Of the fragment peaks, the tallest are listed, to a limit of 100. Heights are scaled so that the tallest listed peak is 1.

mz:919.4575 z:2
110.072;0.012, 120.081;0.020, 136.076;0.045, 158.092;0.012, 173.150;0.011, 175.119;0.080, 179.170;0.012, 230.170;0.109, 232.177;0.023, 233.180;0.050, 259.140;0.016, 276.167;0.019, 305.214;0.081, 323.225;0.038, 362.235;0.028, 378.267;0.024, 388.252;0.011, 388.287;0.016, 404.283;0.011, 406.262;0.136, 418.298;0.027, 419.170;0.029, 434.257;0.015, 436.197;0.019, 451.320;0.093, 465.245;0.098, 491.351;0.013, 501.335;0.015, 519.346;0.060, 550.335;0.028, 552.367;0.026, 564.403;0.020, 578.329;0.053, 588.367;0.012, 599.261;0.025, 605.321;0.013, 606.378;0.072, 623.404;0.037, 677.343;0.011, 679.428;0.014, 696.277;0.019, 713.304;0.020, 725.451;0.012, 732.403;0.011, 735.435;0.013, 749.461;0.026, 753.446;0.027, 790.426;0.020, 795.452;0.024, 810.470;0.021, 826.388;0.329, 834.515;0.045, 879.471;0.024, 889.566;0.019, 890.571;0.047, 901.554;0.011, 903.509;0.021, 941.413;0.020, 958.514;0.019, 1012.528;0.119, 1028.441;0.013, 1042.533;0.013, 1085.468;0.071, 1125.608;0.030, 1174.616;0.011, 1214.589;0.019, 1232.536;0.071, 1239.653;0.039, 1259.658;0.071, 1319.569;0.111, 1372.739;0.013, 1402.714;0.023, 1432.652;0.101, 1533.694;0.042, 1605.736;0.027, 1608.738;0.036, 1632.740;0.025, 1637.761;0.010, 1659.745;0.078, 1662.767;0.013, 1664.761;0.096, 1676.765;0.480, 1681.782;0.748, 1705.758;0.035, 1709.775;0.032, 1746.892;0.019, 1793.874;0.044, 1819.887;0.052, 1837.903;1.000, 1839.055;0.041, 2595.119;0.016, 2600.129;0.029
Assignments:
| m/z | ion |
|---|---|
| 120.081 | imm(F) |
| 136.076 | imm(Y) |
| 158.092 | y1-NH3 |
| 175.119 | y1 |
| 259.140 | y2-NH3 |
| 276.167 | y2 |
| 305.214 | cleaved tag |
| 378.267 | a1 |
| 406.262 | b1 |
| 419.170 | y3-NH3 |
| 436.197 | y3 |
| 491.351 | a2 |
| 501.335 | b2-H2O |
| 519.346 | b2 |
| 588.367 | b3-H2O |
| 599.261 | y4 |
| 606.378 | b3 |
| 696.277 | y5-NH3 |
| 713.304 | y5 |
| 725.451 | a4 |
| 735.435 | b4-H2O |
| 753.446 | b4 |
| 810.470 | b5 |
| 826.388 | y6 |
| 941.413 | y7 |
| 1012.528 | b7 |
| 1028.441 | y8 |
| 1085.468 | y9 |
| 1125.608 | b8 |
| 1232.536 | y10 |
| 1239.653 | b9 |
| 1319.569 | y11 |
| 1402.714 | b10 |
| 1432.652 | y12 |
| 1837.903 | parent |
Rank 1: [TMTpro]-TLSFGSDLNYC[Carbamidomethyl]TR
Probability: 99%
Modifications: a TMTpro tag on the N-terminus and carbamidomethylation on C11
Molecular formula: C73[13C]7H125N19[15N]2O26S
Theoretical neutral mass: 1836.9001 Da
Precursor mass error: +0.2 ppm
Share of listed intensity explained: 48%
Bond coverage: 12 of 12
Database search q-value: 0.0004
Protein match: Eukaryotic translation initiation factor 3 subunit A (EIF3A, A0A9F2Q4L5)

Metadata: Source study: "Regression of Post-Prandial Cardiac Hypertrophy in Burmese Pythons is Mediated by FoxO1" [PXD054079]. The biological material was derived from Python bivittatus. Peptides were produced with trypsin as the protease. MS/MS acquired on Q Exactive HF-X. Fragment peaks have been charge-reduced to 1+ wherever their charge could be determined.